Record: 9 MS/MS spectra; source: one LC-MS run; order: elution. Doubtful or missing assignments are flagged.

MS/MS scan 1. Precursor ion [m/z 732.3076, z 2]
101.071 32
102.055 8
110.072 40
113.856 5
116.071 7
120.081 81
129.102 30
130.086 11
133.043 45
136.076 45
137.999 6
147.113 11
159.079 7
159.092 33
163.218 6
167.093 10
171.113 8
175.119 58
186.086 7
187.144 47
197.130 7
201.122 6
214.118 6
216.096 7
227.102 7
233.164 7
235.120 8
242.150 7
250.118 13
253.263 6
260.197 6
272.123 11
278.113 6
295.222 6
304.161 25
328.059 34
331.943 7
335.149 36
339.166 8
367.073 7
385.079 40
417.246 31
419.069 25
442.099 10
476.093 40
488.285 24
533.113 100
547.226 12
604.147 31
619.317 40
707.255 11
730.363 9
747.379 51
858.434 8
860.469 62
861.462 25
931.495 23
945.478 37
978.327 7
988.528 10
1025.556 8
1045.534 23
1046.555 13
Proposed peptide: C(+39.99)DC(+57.02)GGALQMALER (confidence 75%)
Ion assignments: imm. Q 101.071, imm. E 102.055, imm. C(cam) 133.043, y1 175.119, GGA internal 186.086, LQ internal 242.150, y2 304.161, y3 417.246, b3 419.069, b4 476.093, y4 488.285, b5 533.113, b6 604.147, y5 619.317, y6-NH3 730.363, y6 747.379, y7 860.469, y8 931.495, y9 988.528, y10 1045.534

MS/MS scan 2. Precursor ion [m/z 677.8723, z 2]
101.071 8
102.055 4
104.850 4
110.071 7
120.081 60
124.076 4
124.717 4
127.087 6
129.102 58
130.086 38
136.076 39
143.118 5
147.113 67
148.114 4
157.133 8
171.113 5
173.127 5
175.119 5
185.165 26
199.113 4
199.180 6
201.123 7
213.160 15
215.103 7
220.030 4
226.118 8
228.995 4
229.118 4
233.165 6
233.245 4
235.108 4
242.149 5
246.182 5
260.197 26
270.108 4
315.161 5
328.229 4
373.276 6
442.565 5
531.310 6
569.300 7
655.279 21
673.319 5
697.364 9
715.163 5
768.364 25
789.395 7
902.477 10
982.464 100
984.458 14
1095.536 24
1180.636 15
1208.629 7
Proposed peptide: (+57.02)-RDYYLVDILK (confidence 30%); RD(+57.02)YYLVDILK (confidence 20%)
Localization is not certain.
Ion assignments for the first candidate: y1-H2O 129.102, y1-NH3 130.086, imm. Y 136.076, y1 147.113, y1 M+1 148.114, LV-CO internal 185.165, DI-CO internal 201.123, LV internal 213.160, VD internal 215.103, DI internal 229.118, y2 260.197, y3 373.276, b4 655.279, b5 768.364, b7 982.464, b8 1095.536, a9 1180.636, b9 1208.629

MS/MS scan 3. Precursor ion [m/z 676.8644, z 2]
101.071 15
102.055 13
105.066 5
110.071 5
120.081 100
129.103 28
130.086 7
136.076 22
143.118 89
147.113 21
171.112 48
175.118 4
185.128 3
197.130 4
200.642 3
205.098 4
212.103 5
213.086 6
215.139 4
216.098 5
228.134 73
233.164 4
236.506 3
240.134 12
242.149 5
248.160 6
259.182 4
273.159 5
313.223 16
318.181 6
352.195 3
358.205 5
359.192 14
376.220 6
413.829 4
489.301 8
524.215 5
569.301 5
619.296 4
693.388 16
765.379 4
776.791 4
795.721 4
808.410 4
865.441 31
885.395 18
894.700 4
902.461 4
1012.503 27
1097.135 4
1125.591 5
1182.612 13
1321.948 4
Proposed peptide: AVGLFGDGFIQTK (confidence 99%)
Ion assignments: imm. Q 101.071, imm. F 120.081, y1-H2O 129.103, y1-NH3 130.086, a2 143.118, y1 147.113, b2 171.112, FG internal 205.098, b3 228.134, IQ internal 242.149, y2 248.160, GLF internal 318.181, y3-H2O 358.205, y3-NH3 359.192, y3 376.220, y4 489.301, y6 693.388, y7 808.410, y8 865.441, y9 1012.503, y10 1125.591, y11 1182.612

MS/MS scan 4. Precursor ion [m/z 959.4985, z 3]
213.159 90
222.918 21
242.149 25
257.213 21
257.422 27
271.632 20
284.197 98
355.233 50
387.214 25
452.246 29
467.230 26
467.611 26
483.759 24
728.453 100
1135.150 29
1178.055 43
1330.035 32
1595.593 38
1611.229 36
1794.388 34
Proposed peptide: LVAAINAVTSETGVEAYTDQN(+0.98)GRLNLR (confidence 55%)
Ion assignments: b2 213.159, VAA internal 242.149, b3 284.197, b4 355.233, y6 728.453

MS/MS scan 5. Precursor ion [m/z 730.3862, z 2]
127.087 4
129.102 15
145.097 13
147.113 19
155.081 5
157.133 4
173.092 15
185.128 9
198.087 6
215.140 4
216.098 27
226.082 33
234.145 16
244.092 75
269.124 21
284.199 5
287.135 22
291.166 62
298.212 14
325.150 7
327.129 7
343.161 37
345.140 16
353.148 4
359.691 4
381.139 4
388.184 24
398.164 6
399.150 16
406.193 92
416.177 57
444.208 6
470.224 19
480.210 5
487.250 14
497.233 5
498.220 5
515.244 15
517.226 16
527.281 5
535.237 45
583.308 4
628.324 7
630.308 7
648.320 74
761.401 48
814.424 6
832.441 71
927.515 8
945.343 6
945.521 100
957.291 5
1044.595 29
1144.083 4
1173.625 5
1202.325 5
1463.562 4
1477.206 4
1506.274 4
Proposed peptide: ATNEVLAILEN(+0.98)GSK (confidence 99%)
Ion assignments: y1-H2O 129.102, a2 145.097, y1 147.113, b2-H2O 155.081, LA-CO internal 157.133, b2 173.092, LA internal 185.128, TN-H2O internal 198.087, TN internal 216.098, NE-H2O internal 226.082, y2 234.145, NE internal 244.092, b3-H2O 269.124, VLA internal 284.199, b3 287.135, y3 291.166, LAI internal 298.212, NEV-H2O internal 325.150, TNE-H2O internal 327.129, NEV internal 343.161, TNE internal 345.140, y4-H2O 388.184, b4-H2O 398.164, b4-NH3 399.150, y4 406.193, b4 416.177, TNEV internal 444.208, a5 487.250, b5-H2O 497.233, b5-NH3 498.220, b5 515.244, y5-H2O 517.226, y5 535.237, b6 628.324, y6-H2O 630.308, y6 648.320, y7 761.401, y8-H2O 814.424, y8 832.441, y9-H2O 927.515, y9 945.521, y10 1044.595, y11 1173.625

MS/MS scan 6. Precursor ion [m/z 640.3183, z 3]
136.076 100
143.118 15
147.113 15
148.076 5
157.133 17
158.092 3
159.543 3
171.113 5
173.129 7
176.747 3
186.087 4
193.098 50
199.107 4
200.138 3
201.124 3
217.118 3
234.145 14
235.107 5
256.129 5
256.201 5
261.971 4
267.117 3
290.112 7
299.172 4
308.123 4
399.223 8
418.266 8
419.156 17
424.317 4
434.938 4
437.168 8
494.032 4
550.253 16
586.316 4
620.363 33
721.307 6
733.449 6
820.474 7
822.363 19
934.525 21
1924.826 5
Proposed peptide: (+57.02)-YSELGNTYNSITTALSK (confidence 75%)
Ion assignments: imm. Y 136.076, LG-CO internal 143.118, y1 147.113, LG internal 171.113, a1 193.098, y4-NH3++ 201.124, y2-NH3 217.118, y2 234.145, b2-H2O 290.112, b2 308.123, y4 418.266, b3-H2O 419.156, b3 437.168, b4 550.253, y6 620.363, b6 721.307, y7 733.449, y8 820.474, b7 822.363, y9 934.525

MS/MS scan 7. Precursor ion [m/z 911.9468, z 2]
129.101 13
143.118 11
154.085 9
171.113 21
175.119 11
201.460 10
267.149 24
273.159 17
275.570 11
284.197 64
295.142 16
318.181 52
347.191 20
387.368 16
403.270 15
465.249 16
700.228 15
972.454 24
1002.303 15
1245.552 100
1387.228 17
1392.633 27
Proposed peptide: IGIFFGTDSGN(-17.03)AEAIAEK (confidence 35%)
Ion assignments: y1-H2O 129.101, a2 143.118, b2 171.113, FF-CO internal 267.149, b3 284.197, FF internal 295.142, GIF internal 318.181, y3 347.191, GIFF internal 465.249, y10 972.454, y13 1245.552, y14 1392.633

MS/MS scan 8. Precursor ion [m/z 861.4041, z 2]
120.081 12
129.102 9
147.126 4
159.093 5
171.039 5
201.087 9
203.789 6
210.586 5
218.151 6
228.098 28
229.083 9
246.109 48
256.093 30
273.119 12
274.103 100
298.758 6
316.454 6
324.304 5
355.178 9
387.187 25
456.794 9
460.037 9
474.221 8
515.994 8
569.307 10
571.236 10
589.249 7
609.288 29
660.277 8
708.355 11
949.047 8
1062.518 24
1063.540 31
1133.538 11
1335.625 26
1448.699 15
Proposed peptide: (+57.02)-SELSDAPAWVFEDAK (confidence 70%); SE(+57.02)LSDAPAWVFEDAK (confidence 5%)
Localization is not certain.
Ion assignments for the first candidate: imm. F 120.081, y1-H2O 129.102, imm. W 159.093, y2 218.151, a2 246.109, b2-H2O 256.093, b2 274.103, PAW internal 355.178, b3 387.187, b4 474.221, b5-H2O 571.236, b5 589.249, y5 609.288, b6 660.277, y6 708.355, y9 1062.518, y12 1335.625, y13 1448.699

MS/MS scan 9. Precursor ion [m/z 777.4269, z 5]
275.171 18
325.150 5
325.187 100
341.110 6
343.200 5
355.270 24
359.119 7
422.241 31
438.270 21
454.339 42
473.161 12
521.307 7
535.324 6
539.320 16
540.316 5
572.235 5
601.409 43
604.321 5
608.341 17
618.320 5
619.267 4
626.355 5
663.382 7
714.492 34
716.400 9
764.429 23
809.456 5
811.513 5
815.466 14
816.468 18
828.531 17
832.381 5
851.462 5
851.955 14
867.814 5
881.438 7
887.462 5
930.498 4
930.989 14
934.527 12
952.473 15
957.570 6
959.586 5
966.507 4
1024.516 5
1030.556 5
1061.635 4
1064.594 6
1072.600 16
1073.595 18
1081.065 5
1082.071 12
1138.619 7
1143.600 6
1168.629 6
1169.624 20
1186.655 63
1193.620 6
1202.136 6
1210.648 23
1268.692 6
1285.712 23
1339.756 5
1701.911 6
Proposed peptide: KLIVFLNEN(+0.98)NVPVQLTSISAPEHKFEGLTQIFQK (confidence 95%); KLIVFLNENN(+0.98)VPVQLTSISAPEHKFEGLTQIFQK (confidence 5%)
Localization is not certain.
Ion assignments for the first candidate: y2 275.171, PVQ internal 325.187, NEN(+0.98)-H2O internal 341.110, QLT internal 343.200, b3 355.270, NEN(+0.98) internal 359.119, y3 422.241, PVQL internal 438.270, b4 454.339, NEN(+0.98)N internal 473.161, y4 535.324, PVQLT internal 539.320, b5 601.409, PVQLTS internal 626.355, y5 663.382, b6 714.492, y6 764.429, b7-NH3 811.513, b7 828.531, y14++ 851.462, y16++ 930.498, y8 934.527, b8 957.570, y18++ 1030.556, b9 1072.600, b9 M+1 1073.595, y19++ 1081.065, b10-H2O 1168.629, b10-NH3 1169.624, b10 1186.655, y10-NH3 1193.620, y10 1210.648, b11-NH3 1268.692, b11 1285.712, y14 1701.911

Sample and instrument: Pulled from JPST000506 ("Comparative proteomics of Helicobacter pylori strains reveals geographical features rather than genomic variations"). Bacterial cell lysates digested with trypsin, with phosphopeptide analysis; LC-MS/MS on Q Exactive and TripleTOF 5600 instruments. Conditions of this sample: organism: Helicobacter pylori. The sample was digested using trypsin.